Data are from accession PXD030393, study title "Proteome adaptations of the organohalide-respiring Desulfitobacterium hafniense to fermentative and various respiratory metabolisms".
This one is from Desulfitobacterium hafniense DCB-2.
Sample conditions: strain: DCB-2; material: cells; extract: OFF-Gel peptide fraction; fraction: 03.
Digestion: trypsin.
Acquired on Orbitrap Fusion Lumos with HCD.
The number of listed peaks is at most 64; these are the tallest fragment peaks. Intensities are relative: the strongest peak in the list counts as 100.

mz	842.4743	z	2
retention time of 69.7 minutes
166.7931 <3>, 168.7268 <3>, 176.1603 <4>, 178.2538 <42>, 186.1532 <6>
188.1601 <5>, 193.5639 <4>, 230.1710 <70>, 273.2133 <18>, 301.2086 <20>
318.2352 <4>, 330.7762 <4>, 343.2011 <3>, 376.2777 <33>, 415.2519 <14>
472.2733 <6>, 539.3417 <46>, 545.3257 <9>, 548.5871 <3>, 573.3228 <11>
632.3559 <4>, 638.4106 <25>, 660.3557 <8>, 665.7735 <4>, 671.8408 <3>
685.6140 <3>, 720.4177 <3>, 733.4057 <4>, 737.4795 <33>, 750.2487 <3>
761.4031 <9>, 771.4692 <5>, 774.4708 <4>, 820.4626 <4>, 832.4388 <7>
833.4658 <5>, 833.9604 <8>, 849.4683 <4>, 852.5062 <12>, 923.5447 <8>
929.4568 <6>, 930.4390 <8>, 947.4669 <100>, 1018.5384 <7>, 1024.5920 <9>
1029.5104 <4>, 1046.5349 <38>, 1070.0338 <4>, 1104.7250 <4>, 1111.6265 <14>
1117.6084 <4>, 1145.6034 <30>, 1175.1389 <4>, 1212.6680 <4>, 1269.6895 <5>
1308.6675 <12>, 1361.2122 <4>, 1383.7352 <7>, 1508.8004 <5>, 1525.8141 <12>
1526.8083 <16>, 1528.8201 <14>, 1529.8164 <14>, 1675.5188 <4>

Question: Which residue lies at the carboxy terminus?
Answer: Lysine, written K.

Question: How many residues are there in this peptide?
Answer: It contains 12 residues.

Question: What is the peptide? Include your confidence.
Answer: (tmt)-ANGTSTADVVYK(tmt)
Reliability: 0.99
Other contenders: -

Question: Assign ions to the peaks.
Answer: 230.1710: intact tag, 273.2133: a1, 301.2086: b1, 376.2777: y1, 415.2519: b2, 472.2733: b3, 539.3417: y2, 545.3257: a4, 573.3228: b4, 632.3559: a5, 638.4106: y3, 660.3557: b5, 733.4057: a6, 737.4795: y4, 761.4031: b6, 832.4388: b7, 833.4658: p-H2O^2, 833.9604: p-NH3^2, 852.5062: y5, 923.5447: y6, 929.4568: b8-H2O, 930.4390: b8-NH3, 947.4669: b8, 1018.5384: a9, 1024.5920: y7, 1029.5104: b9-NH3, 1046.5349: b9, 1111.6265: y8, 1117.6084: a10, 1145.6034: b10, 1212.6680: y9, 1269.6895: y10, 1308.6675: b11, 1383.7352: y11

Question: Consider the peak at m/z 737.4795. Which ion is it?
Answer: The peak at m/z 737.4795 is y4: the last 4 residues (VVYK), charge 1+.